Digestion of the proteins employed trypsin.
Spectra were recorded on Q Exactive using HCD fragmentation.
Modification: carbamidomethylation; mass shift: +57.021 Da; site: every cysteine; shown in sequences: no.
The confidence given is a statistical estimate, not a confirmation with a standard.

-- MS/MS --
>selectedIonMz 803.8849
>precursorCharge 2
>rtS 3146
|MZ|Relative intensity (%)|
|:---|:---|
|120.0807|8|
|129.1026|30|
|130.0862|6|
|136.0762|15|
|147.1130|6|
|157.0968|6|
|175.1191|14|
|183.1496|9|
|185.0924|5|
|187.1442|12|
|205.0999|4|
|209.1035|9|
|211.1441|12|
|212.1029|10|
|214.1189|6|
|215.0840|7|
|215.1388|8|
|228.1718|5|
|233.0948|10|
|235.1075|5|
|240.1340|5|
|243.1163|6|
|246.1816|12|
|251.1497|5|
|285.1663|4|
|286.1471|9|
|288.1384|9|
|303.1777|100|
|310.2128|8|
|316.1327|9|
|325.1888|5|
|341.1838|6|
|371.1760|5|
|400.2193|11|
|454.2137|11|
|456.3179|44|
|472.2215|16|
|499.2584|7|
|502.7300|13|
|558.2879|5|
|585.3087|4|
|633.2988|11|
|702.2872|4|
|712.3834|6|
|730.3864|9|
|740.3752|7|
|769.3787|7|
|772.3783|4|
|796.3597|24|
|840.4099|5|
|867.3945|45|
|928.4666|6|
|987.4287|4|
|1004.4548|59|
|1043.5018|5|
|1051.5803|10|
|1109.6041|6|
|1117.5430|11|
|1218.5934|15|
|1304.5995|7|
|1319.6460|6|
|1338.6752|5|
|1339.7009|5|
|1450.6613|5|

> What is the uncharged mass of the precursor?
1605.755 Da, from (m/z − 1.00728) × 2.

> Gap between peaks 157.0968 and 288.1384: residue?
Gap 131.0416: methionine (M), residue mass 131.0405.

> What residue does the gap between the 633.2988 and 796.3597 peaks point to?
It works out to 163.0609, which fits tyrosine (Y) (residue mass 163.0633).

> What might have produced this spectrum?
GVMTTIHAYTNDQR, probability 99%

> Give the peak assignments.
m/z 175.1191: y1 +R
m/z 303.1777: y2 +Q
m/z 633.2988: y5 +TND
m/z 796.3597: y6 +Y
m/z 867.3945: y7 +A
m/z 1004.4548: y8 +H
m/z 502.7300: y8(2+)
m/z 1117.5430: y9 +I
m/z 1218.5934: y10 +T
m/z 1319.6460: y11 +T
m/z 1450.6613: y12 +M
m/z 157.0968: b2 +GV
m/z 288.1384: b3 +M
m/z 740.3752: b7
m/z 1304.5995: b12
m/z 285.1663: y2-H2O
m/z 286.1471: y2-NH3
m/z 987.4287: y8-NH3
m/z 371.1760: b4-H2O
m/z 472.2215: b5-H2O
m/z 585.3087: b6-H2O
m/z 129.1026: a2
m/z 712.3834: a7
m/z 187.1442: int TI-CO
m/z 205.0999: int MT-CO
m/z 209.1035: int HA
m/z 215.0840: int MT-H2O
m/z 215.1388: int TI
m/z 233.0948: int MT
m/z 235.1075: int AY
m/z 251.1497: int IH
m/z 136.0762: imm(Y)

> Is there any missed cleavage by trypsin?
The peptide contains none.

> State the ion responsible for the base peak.
Ion y2 is the peak at m/z 303.1777: the last 2 residues (QR), charge 1+.

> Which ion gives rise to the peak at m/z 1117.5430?
m/z 1117.5430 represents y9, namely the last 9 residues (IHAYTNDQR), charge 1+.